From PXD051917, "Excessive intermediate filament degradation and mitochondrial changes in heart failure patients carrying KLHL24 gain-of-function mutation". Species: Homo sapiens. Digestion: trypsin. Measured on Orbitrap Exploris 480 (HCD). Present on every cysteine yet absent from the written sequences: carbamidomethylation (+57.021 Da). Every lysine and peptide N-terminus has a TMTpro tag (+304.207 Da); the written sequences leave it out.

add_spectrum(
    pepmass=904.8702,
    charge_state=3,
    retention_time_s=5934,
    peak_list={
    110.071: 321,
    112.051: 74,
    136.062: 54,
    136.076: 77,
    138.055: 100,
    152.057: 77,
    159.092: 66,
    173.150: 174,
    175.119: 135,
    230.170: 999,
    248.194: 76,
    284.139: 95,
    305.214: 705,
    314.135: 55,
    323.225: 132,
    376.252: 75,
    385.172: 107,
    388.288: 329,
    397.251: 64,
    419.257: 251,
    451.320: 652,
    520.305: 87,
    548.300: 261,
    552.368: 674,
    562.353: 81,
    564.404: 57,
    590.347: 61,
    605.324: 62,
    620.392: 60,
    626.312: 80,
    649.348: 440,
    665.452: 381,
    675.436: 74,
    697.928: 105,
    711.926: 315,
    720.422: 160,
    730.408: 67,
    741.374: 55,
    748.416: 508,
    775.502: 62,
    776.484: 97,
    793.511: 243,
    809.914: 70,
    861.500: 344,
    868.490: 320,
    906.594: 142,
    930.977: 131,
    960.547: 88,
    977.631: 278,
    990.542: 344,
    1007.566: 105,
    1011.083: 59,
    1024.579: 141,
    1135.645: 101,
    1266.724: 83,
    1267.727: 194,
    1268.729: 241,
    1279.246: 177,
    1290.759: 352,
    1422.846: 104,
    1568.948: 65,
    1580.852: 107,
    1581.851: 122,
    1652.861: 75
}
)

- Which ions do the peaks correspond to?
  cleaved tag at 305.21, int PTD at 314.14, int PTDA at 385.17, b1 at 419.26, y1 at 451.32, a2 at 520.31, b2 at 548.30, y2 at 552.37, int EK at 562.35, int PTDALQ at 626.31, b3 at 649.35, y3 at 665.45, int IEK at 675.44, b7^2 at 711.93, a4 at 720.42, b4-H2O at 730.41, b4 at 748.42, y4-H2O at 775.50, y4-NH3 at 776.48, y4 at 793.51, b5 at 861.50, b10^2 at 868.49, y5 at 906.59, b12^2 at 960.55, y6 at 977.63, b6 at 990.54, b13^2 at 1024.58, y9 at 1290.76, b7 at 1422.85

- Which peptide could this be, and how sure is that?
  NETVIEKPTDALQITK (99%)